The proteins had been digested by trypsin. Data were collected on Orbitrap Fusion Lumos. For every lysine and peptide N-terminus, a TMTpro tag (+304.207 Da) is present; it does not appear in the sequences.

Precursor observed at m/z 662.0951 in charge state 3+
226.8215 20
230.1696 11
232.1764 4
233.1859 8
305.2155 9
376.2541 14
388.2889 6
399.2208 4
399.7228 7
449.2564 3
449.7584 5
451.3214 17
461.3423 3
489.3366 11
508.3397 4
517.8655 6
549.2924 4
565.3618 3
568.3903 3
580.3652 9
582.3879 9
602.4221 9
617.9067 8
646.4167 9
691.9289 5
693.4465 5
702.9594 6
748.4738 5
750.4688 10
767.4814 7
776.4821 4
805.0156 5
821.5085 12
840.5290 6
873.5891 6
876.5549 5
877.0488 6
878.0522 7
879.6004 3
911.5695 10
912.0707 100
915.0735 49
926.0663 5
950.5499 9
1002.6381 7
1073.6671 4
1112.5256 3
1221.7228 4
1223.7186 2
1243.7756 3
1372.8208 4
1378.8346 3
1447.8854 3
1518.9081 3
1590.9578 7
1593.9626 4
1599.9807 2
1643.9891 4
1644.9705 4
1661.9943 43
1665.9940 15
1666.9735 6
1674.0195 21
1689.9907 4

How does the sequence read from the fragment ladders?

For the precursor at m/z 662.0951 in charge state 3+, the neutral mass is 1983.263 Da.

Beginning at water plus a proton (19.018), read the y ions from the C-terminus:
y1 451.3214: +432.3036 = K(+304.21)
y2 580.3652: +129.0438 = E
y3 693.4465: +113.0813 = L/I
y4 750.4688: +57.0223 = G
y5 821.5085: +71.0397 = A
y6 950.5499: +129.0414 = E
Taking the last y ion from MH+ leaves 1033.72 = a stretch that the mass alone does not identify

b series read N-terminus first; origin at a proton (1.007):
b1 376.2541: +375.2468 = A with the terminal +304.21
b2 489.3366: +113.0825 = L/I
b3 602.4221: +113.0855 = L/I

The complement of y 950.5499 lies 432.31 from b 602.4221: K(+304.21)

ALLKEAGLEK is the matched peptide, and its calculated mass is 1983.255 Da. The ladders do not distinguish L from I.

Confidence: firm
Interpreted peaks: 305.2155 -> cleaved tag; 376.2541 -> b_1; 451.3214 -> y_1; 461.3423 -> a_2; 489.3366 -> b_2; 517.8655 -> b_4 2+; 580.3652 -> y_2; 582.3879 -> b_5 2+; 602.4221 -> b_3; 617.9067 -> b_6 2+; 646.4167 -> b_7 2+; 691.9289 -> y_7 2+; 693.4465 -> y_3; 702.9594 -> b_8 2+; 748.4738 -> y_8 2+; 750.4688 -> y_4; 767.4814 -> b_9 2+; 805.0156 -> y_9 2+; 821.5085 -> y_5; 950.5499 -> y_6